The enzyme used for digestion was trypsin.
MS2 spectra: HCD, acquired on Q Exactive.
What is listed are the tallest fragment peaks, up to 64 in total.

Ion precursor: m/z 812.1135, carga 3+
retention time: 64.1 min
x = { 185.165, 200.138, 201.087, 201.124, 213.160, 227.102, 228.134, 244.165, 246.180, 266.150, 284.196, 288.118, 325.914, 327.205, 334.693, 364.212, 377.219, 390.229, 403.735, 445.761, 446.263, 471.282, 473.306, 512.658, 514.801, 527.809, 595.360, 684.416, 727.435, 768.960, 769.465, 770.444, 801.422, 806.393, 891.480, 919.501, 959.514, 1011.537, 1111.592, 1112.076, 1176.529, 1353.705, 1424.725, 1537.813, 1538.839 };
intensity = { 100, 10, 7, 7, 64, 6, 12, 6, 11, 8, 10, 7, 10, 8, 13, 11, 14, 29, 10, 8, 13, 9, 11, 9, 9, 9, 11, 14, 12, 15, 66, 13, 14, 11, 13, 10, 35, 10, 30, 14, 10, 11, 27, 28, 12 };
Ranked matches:
1. VLAESGLNIIAATSLTDAAQQVVK, carrying a sodium ion in place of a proton (+21.982 Da) at an undetermined site 40%
Neutral mass: 2433.319 Da
Peak labels: 185.17 = a2; 200.14 = internal LN-28; 201.09 = internal AE; 201.12 = internal SL; 213.16 = b2; 228.13 = internal LN; 246.18 = y2; 284.20 = b3; 288.12 = internal AES; 473.31 = y4; 959.51 = y19-17(2+); 1011.54 = y20(2+); 1111.59 = y22(2+); 1353.71 = y13; 1424.73 = y14; 1537.81 = y15